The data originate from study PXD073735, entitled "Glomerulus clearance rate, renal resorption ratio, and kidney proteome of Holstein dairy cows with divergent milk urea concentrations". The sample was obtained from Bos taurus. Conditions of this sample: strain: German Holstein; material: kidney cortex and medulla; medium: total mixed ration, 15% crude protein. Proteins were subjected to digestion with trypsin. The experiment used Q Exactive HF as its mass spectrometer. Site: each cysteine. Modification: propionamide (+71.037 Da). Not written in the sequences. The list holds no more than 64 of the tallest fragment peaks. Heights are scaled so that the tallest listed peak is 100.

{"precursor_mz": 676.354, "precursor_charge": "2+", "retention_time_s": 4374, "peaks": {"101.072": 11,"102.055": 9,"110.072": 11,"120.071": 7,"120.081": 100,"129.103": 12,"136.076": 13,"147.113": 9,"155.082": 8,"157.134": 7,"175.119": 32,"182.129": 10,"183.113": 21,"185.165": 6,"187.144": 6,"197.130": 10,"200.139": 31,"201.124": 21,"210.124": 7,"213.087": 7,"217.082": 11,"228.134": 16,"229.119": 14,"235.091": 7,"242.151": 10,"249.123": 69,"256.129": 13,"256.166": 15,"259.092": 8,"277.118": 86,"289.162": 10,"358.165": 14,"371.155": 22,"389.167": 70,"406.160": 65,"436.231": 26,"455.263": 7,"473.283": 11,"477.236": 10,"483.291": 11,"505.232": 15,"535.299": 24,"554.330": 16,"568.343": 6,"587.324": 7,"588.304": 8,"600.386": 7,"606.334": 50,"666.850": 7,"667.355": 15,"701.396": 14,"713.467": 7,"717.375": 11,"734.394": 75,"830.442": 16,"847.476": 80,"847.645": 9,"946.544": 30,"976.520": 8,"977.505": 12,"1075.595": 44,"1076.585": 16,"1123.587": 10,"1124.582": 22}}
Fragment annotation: 101.072 = imm(Q) | 102.055 = imm(E) | 120.081 = imm(F) | 175.119 = y1+ | 201.124 = internal-EV-CO | 229.119 = internal-EV | 242.151 = internal-LQ | 249.123 = a2+ | 259.092 = internal-EE | 277.118 = b2+ | 289.162 = y2+ | 406.160 = b3+ | 436.231 = y3+ | 477.236 = a4+ | 505.232 = b4+ | 535.299 = y4+ | 606.334 = y5+ | 667.355 = p-H2O++ | 717.375 = y6-NH3+ | 734.394 = y6+ | 830.442 = y7-NH3+ | 847.476 = y7+ | 946.544 = y8+ | 1075.595 = y9+
Leading candidate: FEEVLQAVFNR - almost certain
Theoretical neutral mass: 1350.6932 Da
Cleavages seen: 9 of 10
Organism: Bos taurus
Precursor neutral mass: 1350.693 Da
Order not shown by the fragments: F1-E2